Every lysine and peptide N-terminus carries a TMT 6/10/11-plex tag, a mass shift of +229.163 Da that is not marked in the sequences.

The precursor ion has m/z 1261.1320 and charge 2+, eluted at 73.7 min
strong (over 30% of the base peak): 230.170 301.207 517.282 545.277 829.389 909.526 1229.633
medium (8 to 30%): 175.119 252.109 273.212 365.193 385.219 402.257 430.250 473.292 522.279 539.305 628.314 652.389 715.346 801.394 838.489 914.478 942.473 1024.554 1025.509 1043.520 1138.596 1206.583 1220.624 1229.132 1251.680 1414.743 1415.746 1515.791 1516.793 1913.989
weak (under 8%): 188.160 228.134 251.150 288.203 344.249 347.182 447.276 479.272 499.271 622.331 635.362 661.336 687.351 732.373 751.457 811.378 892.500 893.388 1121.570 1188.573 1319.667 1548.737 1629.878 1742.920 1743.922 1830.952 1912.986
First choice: AEDM[+15.9949]SNLTYLNDASVLHNLR
Est. probability: 99%
Runners-up: none
PTMs: oxidation on M4
Monoisotopic mass: 2520.2481 Da
Error: +0.5 ppm
Cleavages seen: 17 of 19
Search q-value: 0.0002
Precursor neutral mass: 2520.249 Da
Order not shown by the fragments: M4-S5, H17-N18
Ion assignments:
- 175.119: y1+
- 228.134: NL internal
- 230.170: intact tag
- 251.150: LH internal
- 252.109: HN internal
- 273.212: a1+
- 288.203: y2+
- 301.207: b1+
- 365.193: LHN internal
- 385.219: y3-NH3+
- 402.257: a2+
- 430.250: b2+
- 517.282: a3+
- 522.279: y4-NH3+
- 539.305: y4+
- 545.277: b3+
- 628.314: b4-CH4SO+
- 635.362: y5-NH3+
- 652.389: y5+
- 715.346: b5-CH4SO+
- 751.457: y6+
- 829.389: b6-CH4SO+
- 838.489: y7+
- 892.500: y8-NH3+
- 893.388: b6+
- 909.526: y8+
- 942.473: b7-CH4SO+
- 1024.554: y9+
- 1043.520: b8-CH4SO+
- 1121.570: y10-NH3+
- 1138.596: y10+
- 1206.583: b9-CH4SO+
- 1229.132: precursor-CH4SO++
- 1229.633: precursor-CH4SO++ isotope
- 1251.680: y11+
- 1319.667: b10-CH4SO+
- 1414.743: y12+
- 1415.746: y12+ isotope
- 1515.791: y13+
- 1516.793: y13+ isotope
- 1548.737: b12-CH4SO+
- 1742.920: y15+
- 1743.922: y15+ isotope
- 1912.986: y17-CH4SO+
- 1913.989: y17-CH4SO+ isotope

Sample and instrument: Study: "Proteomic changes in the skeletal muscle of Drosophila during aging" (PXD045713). Species sampled: Drosophila melanogaster. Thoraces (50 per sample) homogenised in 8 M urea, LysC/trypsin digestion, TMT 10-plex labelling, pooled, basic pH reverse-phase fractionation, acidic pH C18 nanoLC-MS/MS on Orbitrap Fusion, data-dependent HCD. Proteolysis was carried out with trypsin. Setup: Orbitrap Fusion, HCD.